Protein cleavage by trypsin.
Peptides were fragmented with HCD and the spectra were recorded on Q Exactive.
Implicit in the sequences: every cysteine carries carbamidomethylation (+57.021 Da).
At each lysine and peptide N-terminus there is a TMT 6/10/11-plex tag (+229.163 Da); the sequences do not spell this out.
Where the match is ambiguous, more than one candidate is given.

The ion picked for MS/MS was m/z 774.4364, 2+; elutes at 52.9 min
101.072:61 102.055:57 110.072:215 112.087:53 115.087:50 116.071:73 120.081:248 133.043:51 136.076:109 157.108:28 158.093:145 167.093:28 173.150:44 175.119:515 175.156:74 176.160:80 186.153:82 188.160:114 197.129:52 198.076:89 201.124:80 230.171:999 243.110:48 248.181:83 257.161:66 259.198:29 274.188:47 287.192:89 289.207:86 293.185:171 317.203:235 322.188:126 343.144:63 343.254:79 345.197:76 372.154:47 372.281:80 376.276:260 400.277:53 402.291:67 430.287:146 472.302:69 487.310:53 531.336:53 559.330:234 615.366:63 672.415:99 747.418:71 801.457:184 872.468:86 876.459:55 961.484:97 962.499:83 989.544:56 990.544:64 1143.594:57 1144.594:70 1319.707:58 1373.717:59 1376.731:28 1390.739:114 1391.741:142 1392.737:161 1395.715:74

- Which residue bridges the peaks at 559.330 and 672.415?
  The gap amounts to 113.085; the matching residue is leucine or isoleucine (L/I) at residue mass 113.084.

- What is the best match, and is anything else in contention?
  SIELECLSIVR
Confidence in the match: 0.99
Not ruled out: -

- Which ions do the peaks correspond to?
  175.119  y1
274.188  y2
747.418  y6
876.459  y7
989.544  y8
317.203  b1
430.287  b2
559.330  b3
672.415  b4
801.457  b5
961.484  b6
157.108  y1-H2O
158.093  y1-NH3
257.161  y2-NH3
1143.594  b8-H2O
289.207  a1
402.291  a2
531.336  a3
102.055  imm E
112.087  imm R-NH3
133.043  imm C(cam)
230.171  tag ion
990.544  y8 M+1
1144.594  b8-H2O M+1

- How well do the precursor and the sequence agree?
  The mass error is -0.6 ppm, as the calculated m/z is 774.4369.

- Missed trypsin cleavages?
  Count: 0.

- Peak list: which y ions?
  y1, y2, y6, y7 and y8.

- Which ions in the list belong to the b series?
  b1, b2, b3, b4, b5 and b6.